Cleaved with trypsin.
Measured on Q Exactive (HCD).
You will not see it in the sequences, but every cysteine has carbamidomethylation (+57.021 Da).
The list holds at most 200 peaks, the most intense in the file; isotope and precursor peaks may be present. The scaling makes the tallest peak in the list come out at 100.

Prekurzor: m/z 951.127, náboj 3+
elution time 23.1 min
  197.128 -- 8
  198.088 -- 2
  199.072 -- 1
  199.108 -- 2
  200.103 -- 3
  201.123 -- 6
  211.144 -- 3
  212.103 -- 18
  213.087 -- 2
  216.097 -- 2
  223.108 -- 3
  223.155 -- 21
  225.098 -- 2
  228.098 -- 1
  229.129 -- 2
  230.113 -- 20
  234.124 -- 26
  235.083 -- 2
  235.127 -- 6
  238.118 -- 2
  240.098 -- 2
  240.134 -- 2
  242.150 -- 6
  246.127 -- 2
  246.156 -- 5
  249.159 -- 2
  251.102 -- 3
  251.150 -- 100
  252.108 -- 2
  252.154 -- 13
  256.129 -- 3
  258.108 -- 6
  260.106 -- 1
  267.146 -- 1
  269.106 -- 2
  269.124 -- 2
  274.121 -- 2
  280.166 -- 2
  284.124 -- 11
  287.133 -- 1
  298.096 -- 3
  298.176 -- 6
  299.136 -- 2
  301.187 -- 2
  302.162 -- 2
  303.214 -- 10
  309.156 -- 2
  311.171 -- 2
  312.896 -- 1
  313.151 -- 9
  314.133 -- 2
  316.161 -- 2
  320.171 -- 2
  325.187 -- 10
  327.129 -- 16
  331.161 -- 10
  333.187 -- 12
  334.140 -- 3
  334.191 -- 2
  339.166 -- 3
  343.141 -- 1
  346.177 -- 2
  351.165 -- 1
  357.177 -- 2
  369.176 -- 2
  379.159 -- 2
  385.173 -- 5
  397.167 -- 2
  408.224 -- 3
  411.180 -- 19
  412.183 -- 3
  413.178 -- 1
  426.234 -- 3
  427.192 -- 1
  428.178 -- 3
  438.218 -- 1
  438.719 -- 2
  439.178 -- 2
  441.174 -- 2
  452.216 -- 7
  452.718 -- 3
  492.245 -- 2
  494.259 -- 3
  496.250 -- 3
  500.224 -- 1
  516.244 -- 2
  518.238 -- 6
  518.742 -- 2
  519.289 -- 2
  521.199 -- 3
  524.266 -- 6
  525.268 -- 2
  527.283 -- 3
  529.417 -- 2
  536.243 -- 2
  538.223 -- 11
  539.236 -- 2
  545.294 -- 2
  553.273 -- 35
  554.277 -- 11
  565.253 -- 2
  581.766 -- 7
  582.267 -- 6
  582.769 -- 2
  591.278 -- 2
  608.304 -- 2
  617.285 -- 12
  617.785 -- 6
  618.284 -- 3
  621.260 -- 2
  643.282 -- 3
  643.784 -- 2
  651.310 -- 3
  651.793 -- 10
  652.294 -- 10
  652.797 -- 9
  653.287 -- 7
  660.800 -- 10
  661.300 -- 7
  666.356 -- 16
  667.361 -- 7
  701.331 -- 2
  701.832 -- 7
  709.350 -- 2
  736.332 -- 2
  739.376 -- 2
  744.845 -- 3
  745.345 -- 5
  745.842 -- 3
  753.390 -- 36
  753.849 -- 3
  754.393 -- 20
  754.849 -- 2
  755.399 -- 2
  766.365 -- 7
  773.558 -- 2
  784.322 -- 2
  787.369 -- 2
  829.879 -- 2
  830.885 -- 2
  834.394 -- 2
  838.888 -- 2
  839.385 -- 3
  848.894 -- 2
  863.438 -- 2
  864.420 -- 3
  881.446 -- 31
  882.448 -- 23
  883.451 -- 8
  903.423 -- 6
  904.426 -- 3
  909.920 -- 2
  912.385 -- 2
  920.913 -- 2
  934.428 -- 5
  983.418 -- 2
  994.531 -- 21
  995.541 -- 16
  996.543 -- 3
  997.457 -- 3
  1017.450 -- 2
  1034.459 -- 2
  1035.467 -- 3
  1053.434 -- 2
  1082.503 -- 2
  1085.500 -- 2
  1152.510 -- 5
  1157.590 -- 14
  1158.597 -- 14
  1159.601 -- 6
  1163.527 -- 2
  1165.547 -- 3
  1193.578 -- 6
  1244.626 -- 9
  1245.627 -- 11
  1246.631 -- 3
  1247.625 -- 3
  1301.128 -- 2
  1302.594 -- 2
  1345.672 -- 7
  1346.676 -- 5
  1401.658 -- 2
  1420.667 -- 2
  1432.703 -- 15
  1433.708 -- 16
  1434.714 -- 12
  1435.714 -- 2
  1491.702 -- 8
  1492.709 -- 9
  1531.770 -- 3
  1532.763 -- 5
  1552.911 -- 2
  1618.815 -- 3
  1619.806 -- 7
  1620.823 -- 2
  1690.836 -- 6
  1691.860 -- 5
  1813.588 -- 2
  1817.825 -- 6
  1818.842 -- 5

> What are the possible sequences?
LHCLQNHMQASVSTSYLQSLGYSAR
Confidence: high

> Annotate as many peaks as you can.
246.16: y(2), 333.19: y(3), 496.25: y(4), 553.27: y(5), 666.36: y(6), 753.39: y(7), 881.45: y(8), 994.53: y(9), 1157.59: y(10), 1244.63: y(11), 1345.67: y(12), 1432.70: y(13), 1531.77: y(14), 1618.82: y(15), 251.15: b(2), 411.18: b(3), 524.27: b(4), 766.37: b(6), 903.42: b(7), 452.22: b(7)^2, 1034.46: b(8), 581.77: b(9)^2, 617.29: b(10)^2, 660.80: b(11)^2, 753.85: b(13)^2, 229.13: y(2)-NH3, 316.16: y(3)-NH3, 536.24: y(5)-NH3, 863.44: y(8)-H2O, 864.42: y(8)-NH3, 651.79: b(11)-H2O^2, 1401.66: b(12)-H2O, 701.33: b(12)-H2O^2, 744.85: b(13)-H2O^2, 838.89: b(15)-H2O^2, 920.91: b(16)-NH3^2, 223.16: a(2), 198.09: internal QS-H2O, 200.10: internal QA, 201.12: internal SL, 216.10: internal QS, 223.11: internal SY-CO, 242.15: internal LQ, 246.13: internal CL-CO, 251.10: internal SY, 252.11: internal NH, 260.11: internal MQ, 269.11: internal HM, 269.12: internal QAS-H2O, 274.12: internal CL, 287.13: internal QAS, 298.10: internal HC, 379.16: internal GYSA, 397.17: internal HMQ, 439.18: internal STSY, 492.25: internal SYLQ, 539.24: internal HCLQ, 252.15: b(2) M+1, 334.19: y(3) M+1, 412.18: b(3) M+1, 452.72: b(7)^2 M+1, 525.27: b(4) M+1, 554.28: y(5) M+1, 582.27: b(9)^2 M+1, 582.77: b(9)^2 M+2, 617.79: b(10)^2 M+1, 618.28: b(10)^2 M+2, 652.29: b(11)-H2O^2 M+1, 652.80: b(11)-H2O^2 M+2, 661.30: b(11)^2 M+1, 667.36: y(6) M+1, 754.39: y(7) M+1, 755.40: y(7) M+2, 839.39: b(15)-H2O^2 M+1, 882.45: y(8) M+1, 883.45: y(8) M+2, 904.43: b(7) M+1, 995.54: y(9) M+1, 996.54: y(9) M+2, 1158.60: y(10) M+1, 1159.60: y(10) M+2, 1245.63: y(11) M+1, 1246.63: y(11) M+2, 1247.63: y(11) M+3, 1346.68: y(12) M+1, 1433.71: y(13) M+1, 1434.71: y(13) M+2, 1435.71: y(13) M+3, 1532.76: y(14) M+1

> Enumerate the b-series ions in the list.
b2, b3, b4, b6, b7, b8, b9, b10, b11 and b13.